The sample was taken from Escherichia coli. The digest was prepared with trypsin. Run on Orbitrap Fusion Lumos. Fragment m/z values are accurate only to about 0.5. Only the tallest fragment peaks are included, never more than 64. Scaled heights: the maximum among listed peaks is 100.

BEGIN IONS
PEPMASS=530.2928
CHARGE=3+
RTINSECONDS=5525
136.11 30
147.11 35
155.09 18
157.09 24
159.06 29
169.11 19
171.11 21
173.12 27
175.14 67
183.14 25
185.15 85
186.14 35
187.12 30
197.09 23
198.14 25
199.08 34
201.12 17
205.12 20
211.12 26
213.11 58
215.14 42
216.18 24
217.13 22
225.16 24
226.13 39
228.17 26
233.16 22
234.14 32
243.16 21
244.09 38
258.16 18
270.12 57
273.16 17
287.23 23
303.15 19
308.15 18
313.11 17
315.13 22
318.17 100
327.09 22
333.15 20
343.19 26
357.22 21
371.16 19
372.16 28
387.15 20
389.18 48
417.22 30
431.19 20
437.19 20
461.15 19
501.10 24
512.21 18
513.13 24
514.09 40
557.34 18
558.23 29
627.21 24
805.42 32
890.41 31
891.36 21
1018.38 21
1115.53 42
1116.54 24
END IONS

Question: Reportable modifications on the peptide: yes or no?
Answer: Yes. What should be reported: carbamidomethylation on C10.

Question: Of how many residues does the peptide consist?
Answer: Peptide length = 13 residues.

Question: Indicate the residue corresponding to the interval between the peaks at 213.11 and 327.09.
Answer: The step is 113.98; asparagine (N) has residue mass 114.04 and matches it.

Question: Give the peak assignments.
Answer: 185.15 = a2, 175.14 = y1, 213.11 = b2, 1115.53 = y9, 890.41 = y7, 558.23 = y9^2+ or y4-H2O, 1116.54 = y9 13C, 157.09 = y1-H2O, 327.09 = b3, 1018.38 = y8, 891.36 = y7 13C, 303.15 = y2

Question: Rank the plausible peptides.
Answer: VLNFPQSNLC(cam)LKR
Assignment confidence: 0.99

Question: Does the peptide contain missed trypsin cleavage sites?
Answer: Cleavage did not occur after K12; the total is 1.

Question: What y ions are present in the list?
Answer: y1, y2, y7, y8 and y9.

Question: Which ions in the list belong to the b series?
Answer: b2 and b3.

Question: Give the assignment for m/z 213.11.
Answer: m/z 213.11 is assigned as b2, that is, the first 2 residues (VL), charge 1+.